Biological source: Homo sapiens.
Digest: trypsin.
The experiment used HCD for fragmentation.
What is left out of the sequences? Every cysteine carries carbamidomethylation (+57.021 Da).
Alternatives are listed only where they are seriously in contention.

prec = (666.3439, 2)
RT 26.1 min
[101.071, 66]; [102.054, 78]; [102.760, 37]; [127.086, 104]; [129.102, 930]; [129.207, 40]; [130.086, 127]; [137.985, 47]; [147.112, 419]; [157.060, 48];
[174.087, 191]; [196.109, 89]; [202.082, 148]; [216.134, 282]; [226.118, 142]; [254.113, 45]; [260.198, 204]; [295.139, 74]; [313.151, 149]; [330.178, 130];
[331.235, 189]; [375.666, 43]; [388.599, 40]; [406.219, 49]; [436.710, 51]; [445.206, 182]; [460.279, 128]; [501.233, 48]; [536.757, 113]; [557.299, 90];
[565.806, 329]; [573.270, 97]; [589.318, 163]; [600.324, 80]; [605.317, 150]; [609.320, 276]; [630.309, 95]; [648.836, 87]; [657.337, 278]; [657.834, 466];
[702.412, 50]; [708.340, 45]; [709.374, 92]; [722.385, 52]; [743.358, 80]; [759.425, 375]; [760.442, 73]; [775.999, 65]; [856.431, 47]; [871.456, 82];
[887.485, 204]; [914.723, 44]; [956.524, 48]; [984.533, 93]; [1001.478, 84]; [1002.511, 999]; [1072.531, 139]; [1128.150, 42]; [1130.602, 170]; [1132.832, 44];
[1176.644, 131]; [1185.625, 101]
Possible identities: {"NSKN[Deamidated]QGIEEALK": "secure"}
Explained intensity: 76%
Bond coverage: 11 of 11
Protein's organism: Homo sapiens
Interpreted peaks:
1002.51  y9
129.10  y1-H2O
657.83  precursor-NH3^2+
147.11  y1
759.43  y7
565.81  y10^2+
216.13  SK internal
657.34  precursor-H2O^2+
609.32  y11^2+
887.49  y8
260.20  y2
174.09  a2
331.24  y3
445.21  b4
1130.60  y10
589.32  y5
313.15  b3-NH3
202.08  b2
330.18  b3
460.28  y4
130.09  y1-NH3
536.76  b10^2+
573.27  b5
557.30  y10-NH3^2+
600.32  y11-H2O^2+
743.36  b7
102.05  imm. E
101.07  imm. Q
436.71  b8^2+
702.41  y6
501.23  b9^2+